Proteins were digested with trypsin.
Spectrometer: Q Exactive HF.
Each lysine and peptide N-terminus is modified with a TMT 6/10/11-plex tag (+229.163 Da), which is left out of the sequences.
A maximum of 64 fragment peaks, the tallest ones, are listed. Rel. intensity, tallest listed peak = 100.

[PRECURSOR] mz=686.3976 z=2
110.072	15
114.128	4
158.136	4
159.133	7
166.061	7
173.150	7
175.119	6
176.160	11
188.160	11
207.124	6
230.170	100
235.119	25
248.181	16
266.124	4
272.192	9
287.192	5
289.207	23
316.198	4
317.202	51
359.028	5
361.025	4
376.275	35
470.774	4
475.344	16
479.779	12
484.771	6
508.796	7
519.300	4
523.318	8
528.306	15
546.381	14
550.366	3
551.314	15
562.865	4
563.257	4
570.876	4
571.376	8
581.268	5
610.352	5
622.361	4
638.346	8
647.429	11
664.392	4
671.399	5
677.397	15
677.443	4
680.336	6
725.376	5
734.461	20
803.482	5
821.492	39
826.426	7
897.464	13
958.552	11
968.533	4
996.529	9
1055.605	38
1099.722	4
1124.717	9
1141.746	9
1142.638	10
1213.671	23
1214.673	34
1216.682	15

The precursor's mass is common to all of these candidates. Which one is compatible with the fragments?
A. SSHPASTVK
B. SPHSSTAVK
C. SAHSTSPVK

B, peptide SPHSSTAVK. Tally of matched b and y ions: 9 for A, 17 for B and 7 for C.

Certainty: 0.99
Peak assignments:
  110.072 immonium H
  207.124 internal PH-CO
  230.170 cleaved tag
  235.119 internal PH
  289.207 a1
  317.202 b1
  376.275 y1
  470.774 y7-H2O 2+
  475.344 y2
  479.779 y7 2+
  519.300 y8-H2O 2+
  523.318 a3
  528.306 y8 2+
  546.381 y3
  551.314 b3
  581.268 internal PHSSTA
  610.352 a4
  638.346 b4
  647.429 y4
  677.397 prec-H2O 2+
  725.376 b5
  734.461 y5
  803.482 y6-H2O
  821.492 y6
  826.426 b6
  897.464 b7
  958.552 y7
  968.533 a8
  996.529 b8
  1055.605 y8